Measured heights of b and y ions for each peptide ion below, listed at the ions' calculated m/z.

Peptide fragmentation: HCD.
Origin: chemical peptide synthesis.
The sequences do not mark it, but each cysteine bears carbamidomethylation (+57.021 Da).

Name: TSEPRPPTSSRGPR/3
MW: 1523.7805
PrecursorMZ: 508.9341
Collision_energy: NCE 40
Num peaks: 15
175.12 15 y1
189.09 37 b2
272.17 6 y2
286.67 3 y5(2+)
329.19 12 y3
330.18 6 y6(2+)
429.23 12 y8(2+)
477.76 100 y9(2+)
571.28 7 b5
598.80 4 b11(2+)
604.34 40 y11(2+)
668.86 10 y12(2+)
675.84 4 b13(2+)
712.37 23 y13(2+)
954.51 5 y9

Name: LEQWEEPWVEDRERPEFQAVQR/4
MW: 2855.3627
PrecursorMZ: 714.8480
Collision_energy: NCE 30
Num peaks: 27
175.12 8 y1
243.13 40 b2
303.18 1 y2
371.19 24 b3
472.59 5 y11(3+)
487.76 1 y8(2+)
510.93 4 y12(3+)
553.94 3 y13(3+)
557.27 3 b4
565.81 3 y9(2+)
586.97 4 y14(3+)
601.34 1 y5
630.33 2 y10(2+)
648.99 5 y15(3+)
681.34 90 y16(3+)
686.31 2 b5
708.38 16 y11(2+)
724.36 42 y17(3+)
748.41 2 y6
765.89 3 y12(2+)
767.37 83 y18(3+)
829.40 100 y19(3+)
830.41 17 y13(2+)
872.09 51 y20(3+)
915.10 13 y21(3+)
974.51 3 y8
1021.51 2 y16(2+)

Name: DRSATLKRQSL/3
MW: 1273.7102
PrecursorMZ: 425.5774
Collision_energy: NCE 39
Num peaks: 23
132.10 34 y1
215.61 1 b4(2+)
219.13 15 y2
266.13 7 b5(2+)
272.14 28 b2
316.20 15 y5(2+)
347.19 5 y3
359.17 47 b3
372.74 7 y6(2+)
423.26 5 y7(2+)
430.20 100 b4
458.78 1 y8(2+)
464.77 24 b8(2+)
502.30 6 y9(2+)
503.29 55 y4
528.80 10 b9(2+)
531.25 99 b5
572.32 18 b10(2+)
631.39 98 y5
644.34 16 b6
744.47 23 y6
772.43 5 b7
845.52 4 y7

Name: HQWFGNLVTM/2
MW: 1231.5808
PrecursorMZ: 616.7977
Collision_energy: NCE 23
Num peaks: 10
150.06 17 y1
251.11 85 y2
350.17 4 y3
442.21 28 b7(2+)
491.75 15 b8(2+)
542.27 30 b9(2+)
770.34 14 b6
883.42 42 b7
982.49 100 b8
1083.54 13 b9

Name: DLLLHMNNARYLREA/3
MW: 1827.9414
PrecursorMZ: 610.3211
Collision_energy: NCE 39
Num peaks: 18
229.12 75 b2
326.18 1 y5(2+)
342.20 18 b3
375.20 6 y3
404.23 1 y6(2+)
439.75 2 y7(2+)
488.28 5 y4
496.77 3 y8(2+)
553.79 18 y9(2+)
592.35 2 b5
619.31 73 y10(2+)
651.35 10 y5
687.84 100 y11(2+)
744.38 63 y12(2+)
800.92 35 y13(2+)
805.93 1 b13(2+)
837.43 2 b7
1106.57 1 y9

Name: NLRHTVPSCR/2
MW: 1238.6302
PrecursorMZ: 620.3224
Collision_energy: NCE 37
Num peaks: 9
175.12 88 y1
384.24 47 b3
506.76 30 y8(2+)
519.23 76 y4
618.30 28 y5
622.34 24 b5
719.35 70 y6
721.41 39 b6
856.41 100 y7

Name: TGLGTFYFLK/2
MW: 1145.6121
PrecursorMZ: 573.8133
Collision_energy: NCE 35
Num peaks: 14
147.11 50 y1
159.08 52 b2
260.20 28 y2
272.16 18 b3
329.18 10 b4
407.27 32 y3
409.73 4 y6(2+)
570.33 26 y4
577.30 6 b6
717.40 23 y5
818.44 28 y6
875.47 100 y7
988.55 19 y8
1045.57 16 y9